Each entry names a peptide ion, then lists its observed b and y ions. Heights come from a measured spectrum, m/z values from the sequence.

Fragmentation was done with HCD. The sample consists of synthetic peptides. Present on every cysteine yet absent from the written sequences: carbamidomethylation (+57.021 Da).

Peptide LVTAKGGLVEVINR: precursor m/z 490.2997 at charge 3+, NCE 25
175.119 3 y1
213.160 16 b2
289.162 7 y2
402.246 14 y3
501.314 16 y4
542.827 10 y10 2+
578.346 7 y11 2+
627.382 5 b7
628.870 100 y12 2+
630.357 24 y5
678.404 12 y13 2+
729.425 5 y6
740.466 10 b8
839.535 3 b9
899.531 2 y8
956.552 9 y9
968.578 5 b10

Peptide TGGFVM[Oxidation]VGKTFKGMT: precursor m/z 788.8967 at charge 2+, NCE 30
120.066 30 y1
159.076 18 b2
216.098 73 b3
363.166 100 b4
436.222 48 y4
462.235 48 b5
558.283 26 y10 2+
583.291 20 y5
607.817 50 y11 2+
609.270 29 b6
663.847 36 b13 2+
684.339 19 y6
708.339 27 b7
709.862 26 y13 2+
729.368 54 b14 2+
738.373 22 y14 2+
869.455 82 y8
968.523 46 y9
1115.559 68 y10
1141.571 19 b11
1214.627 26 y11

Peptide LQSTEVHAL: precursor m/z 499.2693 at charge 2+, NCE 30
132.102 2 y1
203.139 4 y2
242.150 60 b2
329.182 6 b3
335.182 2 y6 2+
340.198 42 y3
398.203 3 b7 2+
430.230 5 b4
433.722 23 b8 2+
439.266 13 y4
442.727 6 y8 2+
568.309 8 y5
669.357 14 y6
756.389 100 y7
866.437 3 b8
884.447 8 y8

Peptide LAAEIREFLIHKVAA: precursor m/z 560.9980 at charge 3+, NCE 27
90.055 1 y1
161.092 5 y2
185.128 57 b2
256.166 4 b3
260.160 3 y3
263.161 5 y5 2+
319.703 4 y6 2+
376.245 1 y7 2+
385.208 2 b4
388.255 7 y4
449.779 8 y8 2+
465.756 4 b8 2+
514.300 2 y9 2+
522.298 3 b9 2+
525.314 16 y5
578.840 1 b10 2+
592.351 3 y10 2+
638.398 10 y6
648.893 9 y11 2+
711.417 6 b12 2+
713.414 14 y12 2+
748.933 100 y13 2+
751.482 32 y7
783.436 3 b7
784.451 60 y14 2+
796.470 3 b14 2+
898.551 100 y8
930.504 5 b8
1027.594 6 y9
1043.588 6 b9

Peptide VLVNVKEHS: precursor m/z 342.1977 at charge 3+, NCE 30
213.160 44 b2
243.109 60 y2
300.161 12 y5 2+
357.182 36 y6 2+
372.151 34 y3
406.717 54 y7 2+
463.259 21 y8 2+
500.246 52 y4
599.315 43 y5
713.358 100 y6
812.426 14 y7

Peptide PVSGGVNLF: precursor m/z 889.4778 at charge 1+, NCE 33
166.086 3 y1
197.128 42 b2
279.170 7 y2
284.160 41 b3
341.182 16 b4
393.213 10 y3
398.203 83 b5
497.272 100 b6
606.325 5 y6
611.315 87 b7
693.357 10 y7
724.399 72 b8